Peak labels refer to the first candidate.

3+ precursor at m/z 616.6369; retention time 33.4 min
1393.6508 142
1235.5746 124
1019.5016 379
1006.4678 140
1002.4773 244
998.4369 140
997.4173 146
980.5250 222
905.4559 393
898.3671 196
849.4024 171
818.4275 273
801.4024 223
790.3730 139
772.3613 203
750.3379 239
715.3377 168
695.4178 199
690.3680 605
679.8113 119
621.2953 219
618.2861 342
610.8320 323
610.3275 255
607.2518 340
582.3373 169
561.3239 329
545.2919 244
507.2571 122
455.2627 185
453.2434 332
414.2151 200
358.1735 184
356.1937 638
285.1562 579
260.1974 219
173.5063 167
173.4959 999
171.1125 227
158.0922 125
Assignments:
356.19 b4
690.37 y6
285.16 b3
905.46 y8
1019.50 y9
618.29 y11(2+)
561.32 y5
818.43 y7
1002.48 y9-NH3
171.11 b2
801.40 y7-NH3
260.20 y2
455.26 b5
1393.65 y13
1235.57 y11
Potential peptides:
#1 AVNAVGTSENSQESDVIK	0.99
Modified residues: none; Mass error: -1.1 ppm; Share of listed intensity explained: 46%; Precursor neutral mass: 1846.889 Da

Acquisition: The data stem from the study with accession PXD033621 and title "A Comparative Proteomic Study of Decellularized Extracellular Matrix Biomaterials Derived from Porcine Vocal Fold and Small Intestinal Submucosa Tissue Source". The sample derives from Sus scrofa. Conditions of this sample: material: vocal fold; treatment: decellularized. The proteins had been digested by trypsin. Instrument of acquisition: Orbitrap Fusion.